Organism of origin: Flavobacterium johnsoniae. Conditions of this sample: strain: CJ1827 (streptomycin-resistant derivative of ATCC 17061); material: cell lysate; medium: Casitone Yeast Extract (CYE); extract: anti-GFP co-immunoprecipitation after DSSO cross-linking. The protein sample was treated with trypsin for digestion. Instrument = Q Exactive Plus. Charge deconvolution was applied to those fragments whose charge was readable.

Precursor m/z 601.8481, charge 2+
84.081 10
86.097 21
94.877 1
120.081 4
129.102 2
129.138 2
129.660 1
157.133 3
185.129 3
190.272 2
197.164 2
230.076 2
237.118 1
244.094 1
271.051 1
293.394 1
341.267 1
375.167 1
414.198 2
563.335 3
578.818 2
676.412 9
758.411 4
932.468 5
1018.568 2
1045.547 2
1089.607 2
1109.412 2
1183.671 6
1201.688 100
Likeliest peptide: IADNILLFQR
Confidence: confident
Mods: none | Molecular formula: C55H91N15O15 | Precursor mass error: -0.2 ppm | Bond coverage: 5 of 9 | Neutral mass: 1201.682 Da
Marked peaks:
- L/I immonium, 86.097
- F immonium, 120.081
- a2, 157.133
- b2, 185.129
- b4, 414.198
- y4, 563.335
- y5, 676.412
- y8, 1018.568
- y9, 1089.607